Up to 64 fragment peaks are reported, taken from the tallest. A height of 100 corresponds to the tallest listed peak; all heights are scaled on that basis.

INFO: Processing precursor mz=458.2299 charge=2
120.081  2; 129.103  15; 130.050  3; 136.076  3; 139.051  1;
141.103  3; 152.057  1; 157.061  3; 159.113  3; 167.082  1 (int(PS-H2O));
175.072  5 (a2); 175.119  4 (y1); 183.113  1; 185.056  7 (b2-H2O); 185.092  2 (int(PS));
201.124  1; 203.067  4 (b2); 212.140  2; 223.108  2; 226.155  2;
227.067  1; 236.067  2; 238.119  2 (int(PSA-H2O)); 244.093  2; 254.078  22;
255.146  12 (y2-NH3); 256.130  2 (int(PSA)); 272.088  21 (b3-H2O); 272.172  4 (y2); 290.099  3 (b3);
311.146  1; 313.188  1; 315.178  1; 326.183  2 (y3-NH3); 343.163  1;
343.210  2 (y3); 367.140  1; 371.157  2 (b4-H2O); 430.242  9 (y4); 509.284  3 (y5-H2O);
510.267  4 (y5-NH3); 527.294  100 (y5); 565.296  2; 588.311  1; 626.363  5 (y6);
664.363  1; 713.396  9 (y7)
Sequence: DSSVPSAPR
Confidence in the match: 99%
Elemental formula: C37H62N12O15
Calculated monoisotopic mass: 914.4458 Da
Error: -0.6 ppm
Bonds covered: 7 of 8
Protein match: Kunitz-type protease inhibitor 2 (SPINT2, O43291)
Location: 107-115
Precursor neutral mass: 914.445 Da

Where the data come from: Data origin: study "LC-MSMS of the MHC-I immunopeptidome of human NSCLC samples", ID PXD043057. The biological source of the sample is Homo sapiens. Proteogenomic study of the MHC class I immunopeptidome of primary non-small cell lung cancer tumors, using sample-specific RNA-seq databases to identify MHC I-associated peptides and classify them as mutated or unmutated tumor antigens. All runs are tumor samples from individual patients, some injected twice, with no treatment or control groups. The sample: material: lung tumor tissue; clinical group: non-small cell lung carcinoma; extract: MHC class I immunoprecipitation (W6/32), eluted peptides. Protease: none. Which instrument? orbitrap.